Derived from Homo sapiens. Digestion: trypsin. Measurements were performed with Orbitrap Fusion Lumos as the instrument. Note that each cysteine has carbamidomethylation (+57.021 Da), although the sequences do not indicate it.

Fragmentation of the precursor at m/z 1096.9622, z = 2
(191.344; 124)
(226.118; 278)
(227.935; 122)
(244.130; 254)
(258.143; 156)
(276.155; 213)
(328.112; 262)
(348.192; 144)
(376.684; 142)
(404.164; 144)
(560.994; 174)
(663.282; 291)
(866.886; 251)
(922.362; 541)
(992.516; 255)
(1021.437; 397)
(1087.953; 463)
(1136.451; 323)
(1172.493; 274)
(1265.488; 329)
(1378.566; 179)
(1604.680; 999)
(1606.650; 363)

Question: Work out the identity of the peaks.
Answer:
276.16 y2
663.28 y5
922.36 y8
1021.44 y9
1136.45 y10
1265.49 y11
1378.57 y12
1604.68 y14
866.89 y15++
1172.49 b10
258.14 y2-H2O
328.11 b3-H2O
1087.95 p-H2O++
244.13 int(DK)

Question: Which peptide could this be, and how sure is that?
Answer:
  ESEDKPEIEDVGSDEEEEK | 99%

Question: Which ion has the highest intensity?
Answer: The ion at m/z 1604.680 is y14, corresponding to the last 14 residues (PEIEDVGSDEEEEK), charge 1+.